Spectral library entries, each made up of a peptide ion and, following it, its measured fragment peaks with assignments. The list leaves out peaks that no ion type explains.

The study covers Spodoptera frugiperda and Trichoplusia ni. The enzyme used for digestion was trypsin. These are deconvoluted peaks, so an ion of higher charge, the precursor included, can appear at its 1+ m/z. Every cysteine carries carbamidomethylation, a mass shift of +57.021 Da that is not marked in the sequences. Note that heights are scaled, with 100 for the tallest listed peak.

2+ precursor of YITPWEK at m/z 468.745
x=129.1026 y=36 (y1-H2O)
x=130.0864 y=3 (y1-NH3)
x=136.0760 y=100 (immonium Y)
x=147.1129 y=12 (y1)
x=159.0918 y=10 (immonium W)
x=171.1123 y=3 (internal TP-CO)
x=199.1098 y=3 (internal TP)
x=249.1601 y=79 (a2)
x=256.1451 y=3 (internal PW-CO)
x=258.1451 y=5 (y2-H2O)
x=276.1556 y=12 (y2)
x=277.1556 y=18 (b2)
x=284.1402 y=11 (internal PW)
x=413.1820 y=11 (internal PWE)
x=462.2363 y=22 (y3)
x=514.2286 y=8 (internal TPWE)
x=559.2880 y=39 (y4)
x=642.3275 y=16 (y5-H2O)
x=660.3366 y=67 (y5)
x=773.4172 y=3 (y6)
How sure: firm

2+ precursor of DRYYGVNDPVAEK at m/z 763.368
x=129.1019 y=5 (y1-H2O)
x=130.0858 y=4 (y1-NH3)
x=147.1131 y=11 (y1)
x=169.1329 y=2 (internal PV-CO)
x=197.1290 y=1 (internal PV)
x=201.0883 y=2 (internal AE)
x=255.1083 y=5 (b2-NH3)
x=258.1447 y=7 (y2-H2O)
x=268.1657 y=2 (internal PVA)
x=272.1340 y=2 (b2)
x=276.1558 y=9 (y2)
x=347.1932 y=18 (y3)
x=397.2098 y=4 (internal PVAE)
x=418.1715 y=1 (b3-NH3)
x=435.2020 y=1 (b3)
x=543.3132 y=30 (y5)
x=598.2595 y=3 (b4)
x=655.2778 y=2 (b5)
x=755.3572 y=4 (y7-NH3)
x=868.3929 y=14 (b7)
x=911.4402 y=5 (y9-NH3)
x=966.3828 y=3 (b8-NH3)
x=983.4222 y=100 (b8)
x=1080.4791 y=6 (b9)
x=1151.5446 y=13 (a10)
x=1179.5452 y=11 (b10)
x=1222.5776 y=2 (a11)
x=1250.5796 y=7 (b11)
x=1379.6162 y=10 (b12)
x=1410.7076 y=4 (y12)
x=1525.7321 y=76 (parent)
How sure: firm

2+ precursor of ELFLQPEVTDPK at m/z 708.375
x=120.0811 y=19 (immonium F)
x=129.1026 y=2 (y1-H2O)
x=147.1133 y=2 (y1)
x=215.1394 y=23 (a2)
x=225.1237 y=5 (b2-H2O)
x=226.1551 y=3 (y2-H2O)
x=227.1032 y=6 (internal PE)
x=233.1653 y=10 (internal LF-CO)
x=242.1504 y=5 (internal LQ)
x=243.1340 y=30 (b2)
x=244.1656 y=34 (y2)
x=261.1601 y=9 (internal LF)
x=326.1714 y=7 (internal PEV)
x=359.1933 y=3 (y3)
x=372.1924 y=15 (b3-H2O)
x=389.2188 y=5 (internal FLQ)
x=390.2028 y=23 (b3)
x=460.2411 y=7 (y4)
x=475.2925 y=2 (a4)
x=485.2769 y=4 (b4-H2O)
x=503.2888 y=4 (b4)
x=542.2466 y=43 (internal PEVTD)
x=559.3104 y=6 (y5)
x=631.3506 y=1 (b5)
x=688.3503 y=3 (y6)
x=785.4052 y=100 (y7)
x=895.4525 y=7 (y8-H2O)
x=896.4393 y=21 (y8-NH3)
x=913.4636 y=15 (y8)
x=1026.5485 y=21 (y9)
x=1173.6165 y=13 (y10)
How sure: firm

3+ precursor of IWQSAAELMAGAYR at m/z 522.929
x=136.0754 y=3 (immonium Y)
x=159.0914 y=5 (immonium W)
x=175.1197 y=12 (y1)
x=201.0879 y=3 (internal AE)
x=300.1707 y=4 (b2)
x=315.1450 y=4 (internal WQ)
x=321.1555 y=4 (y2-NH3)
x=338.1813 y=4 (y2)
x=409.2189 y=4 (y3)
x=428.2292 y=4 (b3)
x=466.2414 y=63 (y4)
x=537.2788 y=100 (y5)
x=657.3340 y=5 (b6)
x=668.3192 y=65 (y6)
x=781.3997 y=11 (y7)
x=786.3807 y=27 (b7)
How sure: firm